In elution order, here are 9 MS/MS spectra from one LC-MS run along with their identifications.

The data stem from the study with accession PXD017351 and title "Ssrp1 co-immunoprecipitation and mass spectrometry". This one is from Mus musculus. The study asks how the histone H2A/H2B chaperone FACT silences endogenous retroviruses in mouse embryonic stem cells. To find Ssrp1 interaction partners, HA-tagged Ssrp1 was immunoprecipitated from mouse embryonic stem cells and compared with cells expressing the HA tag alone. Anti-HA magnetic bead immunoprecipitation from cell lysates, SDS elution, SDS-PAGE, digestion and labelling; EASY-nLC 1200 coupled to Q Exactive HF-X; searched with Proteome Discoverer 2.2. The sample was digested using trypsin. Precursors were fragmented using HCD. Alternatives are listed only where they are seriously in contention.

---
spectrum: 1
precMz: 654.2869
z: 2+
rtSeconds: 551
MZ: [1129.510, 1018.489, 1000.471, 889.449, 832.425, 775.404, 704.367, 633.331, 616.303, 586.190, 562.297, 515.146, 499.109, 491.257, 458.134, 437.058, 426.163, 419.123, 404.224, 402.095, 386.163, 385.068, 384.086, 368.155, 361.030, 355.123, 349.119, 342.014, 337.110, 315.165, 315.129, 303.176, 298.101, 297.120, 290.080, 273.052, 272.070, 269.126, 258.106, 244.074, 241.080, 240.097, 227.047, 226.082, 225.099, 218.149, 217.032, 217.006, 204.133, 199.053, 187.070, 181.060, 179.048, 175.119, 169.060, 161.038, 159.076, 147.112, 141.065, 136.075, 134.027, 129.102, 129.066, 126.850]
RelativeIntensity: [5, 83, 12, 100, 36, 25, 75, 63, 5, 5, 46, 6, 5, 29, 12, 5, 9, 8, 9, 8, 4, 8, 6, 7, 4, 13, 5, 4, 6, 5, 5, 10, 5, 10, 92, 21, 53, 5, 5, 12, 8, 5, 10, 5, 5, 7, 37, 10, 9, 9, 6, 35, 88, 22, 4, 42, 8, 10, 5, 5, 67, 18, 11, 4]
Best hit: C[+58.0055]QEGGAAAASTQR [90%]
Taxon: Mus musculus | Precursor neutral mass: 1306.559 Da
Marked peaks: 175.119 y1; 303.176 y2; 404.224 y3; 491.257 y4; 562.297 y5; 633.331 y6; 704.367 y7; 775.404 y8; 832.425 y9; 889.449 y10; 1018.489 y11; 290.080 b2; 419.123 b3; 616.303 y6-NH3; 1000.471 y11-H2O; 272.070 b2-H2O; 273.052 b2-NH3; 402.095 b3-NH3; 458.134 b4-H2O; 586.190 b6-H2O; 134.027 a1; 129.066 int GA; 141.065 int AS-H2O; 159.076 int AS; 169.060 int EG-H2O; 187.070 int EG; 240.097 int QE-H2O; 258.106 int QE; 297.120 int QEG-H2O; 315.129 int QEG

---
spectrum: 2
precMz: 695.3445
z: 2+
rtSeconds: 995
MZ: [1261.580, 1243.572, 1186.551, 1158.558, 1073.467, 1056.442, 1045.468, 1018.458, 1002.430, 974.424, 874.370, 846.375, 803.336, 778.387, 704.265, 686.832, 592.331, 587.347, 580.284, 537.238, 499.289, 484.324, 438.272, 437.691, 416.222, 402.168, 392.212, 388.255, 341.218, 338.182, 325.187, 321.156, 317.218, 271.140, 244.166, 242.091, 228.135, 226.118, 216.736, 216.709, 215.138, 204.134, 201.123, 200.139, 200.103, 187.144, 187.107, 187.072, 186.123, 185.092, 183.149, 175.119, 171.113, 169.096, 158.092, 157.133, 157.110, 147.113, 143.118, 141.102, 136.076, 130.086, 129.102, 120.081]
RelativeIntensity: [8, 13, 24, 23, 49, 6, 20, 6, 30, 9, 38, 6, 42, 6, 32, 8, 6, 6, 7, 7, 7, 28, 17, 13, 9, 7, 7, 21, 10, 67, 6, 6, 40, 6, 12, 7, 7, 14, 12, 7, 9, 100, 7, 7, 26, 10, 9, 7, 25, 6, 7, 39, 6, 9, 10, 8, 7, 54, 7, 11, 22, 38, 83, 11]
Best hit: RQC[+58.0055]EEVAQALGK [90%]
Taxon: Mus musculus | Precursor neutral mass: 1388.674 Da
Marked peaks: 147.113 y1; 204.134 y2; 317.218 y3; 388.255 y4; 587.347 y6; 704.265 b5; 803.336 b6; 402.168 b6++; 874.370 b7; 437.691 b7++; 1002.430 b8; 1073.467 b9; 537.238 b9++; 1186.551 b10; 1243.572 b11; 129.102 y1-H2O; 130.086 y1-NH3; 186.123 y2-H2O; 187.107 y2-NH3; 499.289 y5-NH3; 1056.442 b9-NH3; 846.375 a7; 1045.468 a9; 1158.558 a10; 686.832 prec-NH3++; 143.118 int VA-CO; 171.113 int VA; 200.103 int AQ; 271.140 int AQA

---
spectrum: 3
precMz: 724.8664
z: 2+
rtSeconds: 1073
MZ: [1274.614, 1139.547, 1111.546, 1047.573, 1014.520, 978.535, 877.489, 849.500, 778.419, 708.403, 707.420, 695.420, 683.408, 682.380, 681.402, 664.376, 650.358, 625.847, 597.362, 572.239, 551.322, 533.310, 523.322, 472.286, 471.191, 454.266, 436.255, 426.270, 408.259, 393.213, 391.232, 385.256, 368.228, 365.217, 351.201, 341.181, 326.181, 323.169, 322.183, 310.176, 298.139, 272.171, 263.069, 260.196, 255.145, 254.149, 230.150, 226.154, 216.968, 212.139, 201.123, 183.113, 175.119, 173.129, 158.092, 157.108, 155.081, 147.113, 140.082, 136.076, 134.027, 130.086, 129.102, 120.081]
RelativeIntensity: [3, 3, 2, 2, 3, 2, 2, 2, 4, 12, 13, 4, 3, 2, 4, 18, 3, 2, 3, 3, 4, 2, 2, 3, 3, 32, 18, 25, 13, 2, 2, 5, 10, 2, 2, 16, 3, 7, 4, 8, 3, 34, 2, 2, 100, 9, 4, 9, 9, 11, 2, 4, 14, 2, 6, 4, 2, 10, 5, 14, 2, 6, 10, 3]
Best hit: GPRPLEQVTC[+58.0055]YK [90%]
Taxon: Mus musculus | Precursor neutral mass: 1447.718 Da
Marked peaks: 147.113 y1; 310.176 y2; 471.191 y3; 572.239 y4; 155.081 b2; 650.358 b6; 778.419 b7; 877.489 b8; 978.535 b9; 1139.547 b10; 129.102 y1-H2O; 130.086 y1-NH3; 136.076 imm(Y)

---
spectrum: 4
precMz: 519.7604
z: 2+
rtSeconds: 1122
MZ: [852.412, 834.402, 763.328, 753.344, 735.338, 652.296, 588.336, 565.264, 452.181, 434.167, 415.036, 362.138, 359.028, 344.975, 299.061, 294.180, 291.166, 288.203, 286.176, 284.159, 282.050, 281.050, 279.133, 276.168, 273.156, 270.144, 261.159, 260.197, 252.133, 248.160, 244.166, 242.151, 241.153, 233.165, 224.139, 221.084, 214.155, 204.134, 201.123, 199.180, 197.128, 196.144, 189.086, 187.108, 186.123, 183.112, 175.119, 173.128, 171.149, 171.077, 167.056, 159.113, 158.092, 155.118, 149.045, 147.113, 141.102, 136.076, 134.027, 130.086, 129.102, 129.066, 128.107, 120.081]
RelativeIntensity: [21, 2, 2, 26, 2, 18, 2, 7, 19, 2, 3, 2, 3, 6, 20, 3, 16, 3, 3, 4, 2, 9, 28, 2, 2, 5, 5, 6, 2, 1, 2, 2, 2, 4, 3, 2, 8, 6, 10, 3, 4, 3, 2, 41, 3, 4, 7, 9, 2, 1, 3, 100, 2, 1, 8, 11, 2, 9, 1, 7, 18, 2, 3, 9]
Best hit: SVVTSLC[+58.0055]SGK [90%]
Taxon: Mus musculus | Precursor neutral mass: 1037.506 Da
Marked peaks: 147.113 y1; 204.134 y2; 291.166 y3; 452.181 y4; 565.264 y5; 652.296 y6; 753.344 y7; 852.412 y8; 187.108 b2; 286.176 b3; 129.102 y1-H2O; 130.086 y1-NH3; 186.123 y2-H2O; 273.156 y3-H2O; 434.167 y4-H2O; 735.338 y7-H2O; 834.402 y8-H2O; 159.113 a2; 171.077 int TS-H2O; 173.128 int VT-CO; 183.112 int VT-H2O; 189.086 int TS; 201.123 int VT; 362.138 int SLC[+58.0055]

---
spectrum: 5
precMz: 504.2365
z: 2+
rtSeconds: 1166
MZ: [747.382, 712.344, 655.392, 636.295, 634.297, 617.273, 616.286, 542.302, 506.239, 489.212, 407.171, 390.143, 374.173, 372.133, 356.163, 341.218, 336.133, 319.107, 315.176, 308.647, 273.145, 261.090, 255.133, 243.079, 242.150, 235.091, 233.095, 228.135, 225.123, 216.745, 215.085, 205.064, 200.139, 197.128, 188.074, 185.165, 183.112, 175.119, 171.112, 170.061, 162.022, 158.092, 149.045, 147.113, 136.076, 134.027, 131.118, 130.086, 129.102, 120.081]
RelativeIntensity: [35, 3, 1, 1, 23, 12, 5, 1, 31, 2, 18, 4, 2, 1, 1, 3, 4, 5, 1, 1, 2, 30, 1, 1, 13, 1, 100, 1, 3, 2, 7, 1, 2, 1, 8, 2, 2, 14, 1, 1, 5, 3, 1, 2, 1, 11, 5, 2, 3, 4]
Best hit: C[+58.0055]VLQVAC[+58.0055]R [90%]
Taxon: Mus musculus | Precursor neutral mass: 1006.458 Da
Marked peaks: 175.119 y1; 336.133 y2; 407.171 y3; 506.239 y4; 634.297 y5; 747.382 y6; 261.090 b2; 374.173 b3; 158.092 y1-NH3; 319.107 y2-NH3; 390.143 y3-NH3; 489.212 y4-NH3; 617.273 y5-NH3; 243.079 b2-H2O; 356.163 b3-H2O; 134.027 a1; 233.095 a2; 171.112 int VA; 200.139 int QV-CO; 228.135 int QV; 242.150 int LQ; 341.218 int VLQ

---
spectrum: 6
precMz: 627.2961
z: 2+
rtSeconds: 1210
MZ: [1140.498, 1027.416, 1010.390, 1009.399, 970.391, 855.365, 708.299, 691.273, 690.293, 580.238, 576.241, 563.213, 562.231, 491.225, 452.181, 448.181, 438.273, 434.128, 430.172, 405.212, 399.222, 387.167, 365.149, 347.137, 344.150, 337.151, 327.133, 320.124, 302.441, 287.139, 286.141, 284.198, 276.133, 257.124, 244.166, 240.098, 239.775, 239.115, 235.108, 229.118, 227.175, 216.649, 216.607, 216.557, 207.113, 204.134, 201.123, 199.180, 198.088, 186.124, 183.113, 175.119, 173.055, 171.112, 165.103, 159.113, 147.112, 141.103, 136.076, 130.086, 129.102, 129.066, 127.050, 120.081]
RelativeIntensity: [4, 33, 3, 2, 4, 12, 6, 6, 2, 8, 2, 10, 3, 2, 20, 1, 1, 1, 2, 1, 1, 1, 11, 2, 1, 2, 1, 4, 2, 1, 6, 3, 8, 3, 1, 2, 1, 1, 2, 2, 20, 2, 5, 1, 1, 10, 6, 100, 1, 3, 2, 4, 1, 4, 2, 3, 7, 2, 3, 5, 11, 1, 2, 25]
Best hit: LLGDFQQSC[+58.0055]GK [90%]
Taxon: Mus musculus | Precursor neutral mass: 1252.578 Da
Marked peaks: 147.112 y1; 204.134 y2; 365.149 y3; 452.181 y4; 580.238 y5; 708.299 y6; 855.365 y7; 970.391 y8; 1027.416 y9; 1140.498 y10; 227.175 b2; 284.198 b3; 399.222 b4; 129.102 y1-H2O; 130.086 y1-NH3; 186.124 y2-H2O; 347.137 y3-H2O; 562.231 y5-H2O; 563.213 y5-NH3; 690.293 y6-H2O; 691.273 y6-NH3; 1009.399 y9-H2O; 1010.390 y9-NH3; 199.180 a2; 171.112 int LG; 173.055 int GD; 257.124 int QQ; 276.133 int FQ; 286.141 int LGD; 320.124 int GDF; 448.181 int GDFQ; 491.225 int FQQS; 120.081 imm(F)

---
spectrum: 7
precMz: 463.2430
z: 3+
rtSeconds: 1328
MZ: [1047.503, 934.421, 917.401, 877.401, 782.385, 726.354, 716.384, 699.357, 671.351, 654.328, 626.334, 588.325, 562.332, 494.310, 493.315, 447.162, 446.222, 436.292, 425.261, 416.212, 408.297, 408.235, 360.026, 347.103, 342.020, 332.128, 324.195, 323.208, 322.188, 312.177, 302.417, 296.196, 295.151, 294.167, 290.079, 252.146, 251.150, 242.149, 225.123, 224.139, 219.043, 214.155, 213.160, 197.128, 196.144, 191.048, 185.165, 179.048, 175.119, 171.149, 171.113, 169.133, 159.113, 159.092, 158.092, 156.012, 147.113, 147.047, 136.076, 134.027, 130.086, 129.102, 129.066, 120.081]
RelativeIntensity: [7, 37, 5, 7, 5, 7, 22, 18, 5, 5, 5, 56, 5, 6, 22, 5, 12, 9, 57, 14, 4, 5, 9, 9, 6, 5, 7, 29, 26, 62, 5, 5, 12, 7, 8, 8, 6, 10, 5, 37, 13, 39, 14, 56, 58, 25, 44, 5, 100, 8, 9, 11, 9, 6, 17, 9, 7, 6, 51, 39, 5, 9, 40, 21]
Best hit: QIVLGC[+58.0055]QYLHR [90%]
Taxon: Mus musculus | Precursor neutral mass: 1386.707 Da
Marked peaks: 175.119 y1; 312.177 y2; 425.261 y3; 588.325 y4; 716.384 y5; 877.401 y6; 934.421 y7; 1047.503 y8; 242.149 b2; 158.092 y1-NH3; 294.167 y2-H2O; 295.151 y2-NH3; 408.235 y3-NH3; 699.357 y5-NH3; 917.401 y7-NH3; 224.139 b2-H2O; 225.123 b2-NH3; 323.208 b3-H2O; 324.195 b3-NH3; 436.292 b4-H2O; 493.315 b5-H2O; 654.328 b6-H2O; 782.385 b7-H2O; 214.155 a2; 171.113 int LG; 185.165 int IV-CO; 191.048 int GC[+58.0055]-CO; 213.160 int IV; 219.043 int GC[+58.0055]; 251.150 int LH; 290.079 int C[+58.0055]Q; 332.128 int LGC[+58.0055]; 347.103 int GC[+58.0055]Q; 136.076 imm(Y)

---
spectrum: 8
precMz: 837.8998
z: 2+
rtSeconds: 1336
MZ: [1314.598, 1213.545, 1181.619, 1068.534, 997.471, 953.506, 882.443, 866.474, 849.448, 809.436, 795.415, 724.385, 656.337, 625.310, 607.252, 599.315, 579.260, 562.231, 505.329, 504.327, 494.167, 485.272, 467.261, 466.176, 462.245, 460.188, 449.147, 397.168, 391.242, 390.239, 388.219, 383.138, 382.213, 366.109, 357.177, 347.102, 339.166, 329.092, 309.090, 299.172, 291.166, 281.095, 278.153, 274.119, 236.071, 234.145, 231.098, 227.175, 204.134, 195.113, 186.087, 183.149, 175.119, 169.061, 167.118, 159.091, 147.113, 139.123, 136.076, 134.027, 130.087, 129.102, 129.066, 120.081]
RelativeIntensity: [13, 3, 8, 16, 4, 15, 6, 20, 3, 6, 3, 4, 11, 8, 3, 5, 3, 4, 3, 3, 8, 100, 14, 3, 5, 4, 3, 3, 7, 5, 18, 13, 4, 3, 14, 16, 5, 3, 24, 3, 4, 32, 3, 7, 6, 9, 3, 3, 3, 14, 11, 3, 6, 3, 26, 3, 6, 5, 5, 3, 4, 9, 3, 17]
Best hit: FC[+58.0055]GQLDSPLGNPPGSK [90%]
Precursor neutral mass: 1673.785 Da
Marked peaks: 147.113 y1; 234.145 y2; 291.166 y3; 388.219 y4; 485.272 y5; 599.315 y6; 656.337 y7; 866.474 y9; 953.506 y10; 1068.534 y11; 1181.619 y12; 309.090 b2; 366.109 b3; 494.167 b4; 607.252 b5; 129.102 y1-H2O; 130.087 y1-NH3; 467.261 y5-H2O; 849.448 y9-NH3; 281.095 a2; 466.176 a4; 579.260 a5; 167.118 int PP-CO; 186.087 int GQ; 195.113 int PP; 299.172 int GQL; 339.166 int PPGS; 347.102 int C[+58.0055]GQ; 357.177 int QLD; 460.188 int C[+58.0055]GQL; 120.081 imm(F)

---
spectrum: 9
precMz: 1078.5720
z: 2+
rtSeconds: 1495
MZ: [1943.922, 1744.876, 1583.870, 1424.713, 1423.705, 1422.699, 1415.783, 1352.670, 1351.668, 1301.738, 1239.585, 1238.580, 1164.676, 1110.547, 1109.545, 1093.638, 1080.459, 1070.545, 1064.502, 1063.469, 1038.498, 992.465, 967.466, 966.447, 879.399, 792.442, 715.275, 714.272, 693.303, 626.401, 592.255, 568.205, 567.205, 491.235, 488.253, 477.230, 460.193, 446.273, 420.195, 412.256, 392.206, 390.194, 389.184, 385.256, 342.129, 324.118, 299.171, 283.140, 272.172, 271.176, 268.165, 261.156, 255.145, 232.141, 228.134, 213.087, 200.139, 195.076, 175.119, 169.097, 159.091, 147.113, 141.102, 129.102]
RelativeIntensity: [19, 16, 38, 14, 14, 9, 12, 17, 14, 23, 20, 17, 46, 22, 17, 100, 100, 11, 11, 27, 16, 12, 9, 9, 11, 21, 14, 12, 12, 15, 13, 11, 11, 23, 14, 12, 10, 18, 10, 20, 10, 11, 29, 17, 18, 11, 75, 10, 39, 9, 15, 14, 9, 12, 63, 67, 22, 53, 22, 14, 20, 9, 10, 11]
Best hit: NLALC[+58.0055]PANHAPLQEAAVIPR [90%]
Taxon: Mus musculus | Precursor neutral mass: 2155.129 Da
Marked peaks: 175.119 y1; 272.172 y2; 385.256 y3; 626.401 y6; 1093.638 y10; 1164.676 y11; 1301.738 y12; 1415.783 y13; 1583.870 y15; 792.442 y15++; 1744.876 y16; 228.134 b2; 299.171 b3; 412.256 b4; 992.465 b9; 255.145 y2-NH3; 200.139 a2; 271.176 a3; 141.102 int PA-CO; 169.097 int PA; 283.140 int PAN; 491.235 int PANHA